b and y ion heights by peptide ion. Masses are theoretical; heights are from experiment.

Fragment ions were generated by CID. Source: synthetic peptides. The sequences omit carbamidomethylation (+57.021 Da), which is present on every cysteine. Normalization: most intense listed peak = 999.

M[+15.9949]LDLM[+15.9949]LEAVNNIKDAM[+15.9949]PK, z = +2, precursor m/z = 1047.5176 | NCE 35
462.238 (799) [y4]
577.265 (400) [y5]
705.360 (400) [y6]
803.402 (200) [y14^2]
859.944 (999) [y15^2]
878.400 (400) [b7]
917.458 (599) [y16^2]
932.487 (400) [y8]
949.437 (200) [b8]
974.465 (599) [b17^2]
1145.598 (599) [y10]
1216.635 (999) [y11]
1345.678 (599) [y12]
1389.675 (200) [b12]
1458.762 (400) [y13]
1632.797 (599) [b14]
1850.870 (200) [b16]

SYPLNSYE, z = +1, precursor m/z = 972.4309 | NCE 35
512.199 (40) [y4]
575.282 (90) [b5]
662.314 (60) [b6]
722.336 (999) [y6]
825.378 (110) [b7]

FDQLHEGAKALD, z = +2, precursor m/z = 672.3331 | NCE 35
247.129 (20) [y2]
263.103 (20) [b2]
318.166 (20) [y3]
391.161 (80) [b3]
420.714 (30) [y8^2]
446.261 (50) [y4]
477.256 (10) [y9^2]
504.245 (70) [b4]
513.754 (140) [b9^2]
517.298 (30) [y5]
541.285 (150) [y10^2]
549.272 (500) [b10^2]
574.320 (110) [y6]
598.799 (130) [y11^2]
605.814 (999) [b11^2]
641.304 (250) [b5]
703.362 (90) [y7]
770.347 (130) [b6]
827.368 (30) [b7]
840.421 (220) [y8]
898.405 (200) [b8]
953.505 (50) [y9]
1026.500 (120) [b9]
1097.537 (30) [b10]

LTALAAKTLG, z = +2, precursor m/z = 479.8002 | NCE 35
189.123 (60) [y2]
215.139 (290) [b2]
286.176 (190) [b3]
290.171 (20) [y3]
335.218 (20) [b7^2]
337.216 (20) [y7^2]
372.734 (110) [y8^2]
385.742 (50) [b8^2]
399.260 (290) [b4]
418.266 (280) [y4]
423.258 (80) [y9^2]
442.284 (999) [b9^2]
470.297 (879) [b5]
489.303 (280) [y5]
541.334 (240) [b6]
560.340 (400) [y6]
669.429 (70) [b7]
673.424 (200) [y7]
744.461 (939) [y8]
770.477 (240) [b8]
845.509 (20) [y9]
883.561 (20) [b9]

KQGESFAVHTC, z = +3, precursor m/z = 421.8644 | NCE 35
179.048 (80) [y1]
257.161 (10) [b2]
258.615 (90) [y4^2]
265.632 (30) [b5^2]
280.096 (80) [y2]
294.134 (669) [y5^2]
339.166 (300) [b6^2]
367.668 (250) [y6^2]
374.685 (460) [b7^2]
411.184 (60) [y7^2]
443.225 (70) [b4]
475.705 (20) [y8^2]
492.749 (130) [b9^2]
504.216 (20) [y9^2]
516.224 (959) [y4]
530.257 (220) [b5]
543.272 (220) [b10^2]
568.245 (60) [y10^2]
587.261 (999) [y5]
677.325 (310) [b6]
734.329 (30) [y6]
748.362 (60) [b7]

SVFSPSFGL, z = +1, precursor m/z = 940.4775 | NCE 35
336.192 (20) [y3]
421.208 (10) [b4]
423.224 (10) [y4]
518.261 (40) [b5]
520.277 (999) [y5]
605.293 (90) [b6]
607.309 (360) [y6]
752.361 (310) [b7]
754.377 (250) [y7]
809.383 (230) [b8]

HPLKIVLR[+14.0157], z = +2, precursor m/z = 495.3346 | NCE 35
189.135 (60) [y1]
235.119 (500) [b2]
257.689 (10) [y4^2]
302.219 (40) [y2]
321.737 (20) [y5^2]
344.729 (10) [b6^2]
348.203 (40) [b3]
378.279 (100) [y6^2]
401.287 (50) [y3]
426.805 (999) [y7^2]
476.298 (30) [b4]
514.371 (70) [y4]
589.382 (20) [b5]
642.466 (200) [y5]
688.450 (20) [b6]
755.550 (599) [y6]
801.535 (30) [b7]
852.603 (120) [y7]

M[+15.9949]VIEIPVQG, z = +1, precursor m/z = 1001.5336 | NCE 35
360.195 (110) [b3]
400.219 (749) [y4]
489.238 (390) [b4]
513.303 (120) [y5]
602.322 (999) [b5]
642.346 (50) [y6]
699.375 (30) [b6]
755.430 (30) [y7]
798.443 (140) [b7]
926.502 (470) [b8]

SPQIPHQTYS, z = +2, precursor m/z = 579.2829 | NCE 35
185.092 (50) [b2]
269.113 (80) [y2]
313.151 (130) [b3]
366.669 (30) [y6^2]
394.706 (20) [b7^2]
423.211 (30) [y7^2]
426.235 (629) [b4]
445.230 (150) [b8^2]
487.241 (180) [y8^2]
498.219 (100) [y4]
523.287 (20) [b5]
526.762 (909) [b9^2]
535.767 (180) [y9^2]
635.278 (30) [y5]
660.346 (70) [b6]
732.331 (999) [y6]
788.405 (90) [b7]
845.415 (200) [y7]
889.453 (180) [b8]
973.474 (70) [y8]
1052.516 (20) [b9]

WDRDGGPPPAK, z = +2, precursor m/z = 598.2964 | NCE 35
218.150 (20) [y2]
302.114 (10) [b2]
315.203 (140) [y3]
369.693 (60) [y8^2]
392.672 (110) [b7^2]
412.255 (280) [y4]
441.199 (400) [b8^2]
447.743 (999) [y9^2]
458.215 (70) [b3]
489.725 (110) [b9^2]
505.257 (110) [y10^2]
509.308 (260) [y5]
525.244 (140) [b10^2]
566.330 (290) [y6]
573.242 (440) [b4]
623.351 (430) [y7]
630.263 (40) [b5]
687.284 (350) [b6]
738.378 (100) [y8]
784.337 (390) [b7]
881.390 (220) [b8]
894.479 (20) [y9]
978.443 (10) [b9]
1009.506 (30) [y10]
1049.480 (460) [b10]

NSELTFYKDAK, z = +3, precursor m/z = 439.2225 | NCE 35
147.113 (46) [y1]
202.082 (126) [b2]
218.150 (620) [y2]
231.140 (11) [y4^2]
312.671 (34) [y5^2]
331.125 (57) [b3]
333.177 (23) [y3]
386.205 (80) [y6^2]
461.272 (11) [y4]
492.245 (23) [b8^2]
493.271 (505) [y8^2]
545.257 (46) [b5]
549.759 (299) [b9^2]
557.793 (999) [y9^2]
585.277 (23) [b10^2]
601.309 (425) [y10^2]
624.335 (23) [y5]
692.325 (23) [b6]

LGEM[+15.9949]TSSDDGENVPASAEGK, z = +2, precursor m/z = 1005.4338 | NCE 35
404.214 (20) [y4]
491.246 (110) [y5]
548.238 (40) [b5]
659.336 (999) [y7]
731.818 (60) [y15^2]
758.404 (120) [y8]
837.329 (40) [b8]
855.860 (30) [y17^2]
872.447 (90) [y9]
948.892 (50) [y19^2]
952.356 (190) [b9]
1058.511 (150) [y11]
1138.421 (140) [b11]
1173.538 (50) [y12]
1252.463 (70) [b12]
1288.565 (140) [y13]
1351.532 (609) [b13]
1375.597 (60) [y14]
1448.585 (20) [b14]
1462.629 (60) [y15]
1519.622 (80) [b15]
1563.677 (90) [y16]
1606.654 (50) [b16]
1677.691 (40) [b17]
1806.733 (50) [b18]
1863.755 (10) [b19]